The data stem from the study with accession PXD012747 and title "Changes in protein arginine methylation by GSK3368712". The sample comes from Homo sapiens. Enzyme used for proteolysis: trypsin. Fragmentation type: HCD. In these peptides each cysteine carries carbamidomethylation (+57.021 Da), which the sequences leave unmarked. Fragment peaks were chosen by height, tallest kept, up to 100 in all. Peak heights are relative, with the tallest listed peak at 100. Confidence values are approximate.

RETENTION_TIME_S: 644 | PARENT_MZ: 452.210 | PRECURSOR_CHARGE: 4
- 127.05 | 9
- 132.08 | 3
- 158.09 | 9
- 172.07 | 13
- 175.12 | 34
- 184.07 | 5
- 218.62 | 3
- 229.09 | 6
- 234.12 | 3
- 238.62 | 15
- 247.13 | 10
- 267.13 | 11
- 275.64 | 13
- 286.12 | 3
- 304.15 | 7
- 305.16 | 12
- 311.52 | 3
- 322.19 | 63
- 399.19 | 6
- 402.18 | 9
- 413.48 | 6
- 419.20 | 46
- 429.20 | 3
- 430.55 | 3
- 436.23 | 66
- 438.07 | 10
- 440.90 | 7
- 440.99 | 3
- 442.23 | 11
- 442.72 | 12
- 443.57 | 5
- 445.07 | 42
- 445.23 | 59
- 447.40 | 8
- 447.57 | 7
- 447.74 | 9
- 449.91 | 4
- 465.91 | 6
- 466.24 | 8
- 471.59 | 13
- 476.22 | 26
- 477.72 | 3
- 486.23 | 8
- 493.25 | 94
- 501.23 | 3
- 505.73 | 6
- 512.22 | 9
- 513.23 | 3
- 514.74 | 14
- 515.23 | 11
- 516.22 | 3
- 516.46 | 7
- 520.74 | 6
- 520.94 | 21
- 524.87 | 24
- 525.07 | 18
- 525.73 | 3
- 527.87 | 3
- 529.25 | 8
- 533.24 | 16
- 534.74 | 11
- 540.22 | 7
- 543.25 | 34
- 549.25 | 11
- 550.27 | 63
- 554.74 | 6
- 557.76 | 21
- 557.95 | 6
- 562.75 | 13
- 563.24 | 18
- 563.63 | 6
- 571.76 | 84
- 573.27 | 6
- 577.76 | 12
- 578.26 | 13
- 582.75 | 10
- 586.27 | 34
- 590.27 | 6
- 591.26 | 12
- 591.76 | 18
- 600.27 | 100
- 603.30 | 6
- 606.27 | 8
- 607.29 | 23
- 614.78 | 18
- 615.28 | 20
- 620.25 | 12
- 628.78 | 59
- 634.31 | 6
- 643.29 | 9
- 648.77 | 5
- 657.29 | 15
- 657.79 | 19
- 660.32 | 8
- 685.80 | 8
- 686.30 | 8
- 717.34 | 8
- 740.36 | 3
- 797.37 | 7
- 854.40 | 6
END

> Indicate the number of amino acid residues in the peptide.
The peptide is 20 residues long.

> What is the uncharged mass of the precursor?
1804.811 Da, calculated as (m/z − 1.00728) × 4.

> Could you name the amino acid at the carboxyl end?
Arginine (R)

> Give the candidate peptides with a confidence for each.
GGSSNHFR(me)GGGGGGGGGNFR (confidence 99%)

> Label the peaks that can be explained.
158.09 is y1-NH3, 172.07 is int(GN), 175.12 is y1, 184.07 is b3-H2O, 218.62 is y3 2+, 229.09 is int(GGN), 238.62 is y4-NH3 2+, 247.13 is y4 2+, 267.13 is y5-NH3 2+, 275.64 is y5 2+, 286.12 is int(GGGN), 304.15 is y6 2+, 305.16 is y2-NH3, 322.19 is y2, 419.20 is y3-NH3, 429.20 is b8 2+, 436.23 is y3, 476.22 is y4-NH3, 477.72 is b10-NH3 2+, 486.23 is b10 2+, 493.25 is y4, 505.73 is b11-H2O 2+, 512.22 is a6, 514.74 is b11 2+, 533.24 is y5-NH3, 534.74 is b12-NH3 2+, 540.22 is b6, 543.25 is b12 2+, 550.27 is y5, 562.75 is b13-H2O 2+, 563.24 is b13-NH3 2+, 571.76 is b13 2+, 590.27 is y6-NH3, 591.26 is b14-H2O 2+, 591.76 is b14-NH3 2+, 600.27 is b14 2+, 607.29 is y6, 628.78 is b15 2+, 648.77 is b16-NH3 2+, 657.29 is b16 2+, 657.79 is b16 2+ iso1, 685.80 is b17 2+, 686.30 is b17 2+ iso1

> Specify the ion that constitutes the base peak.
mz=600.27; ion=b14 2+; description=the first 14 residues (GGSSNHFRGGGGGG), charge 2+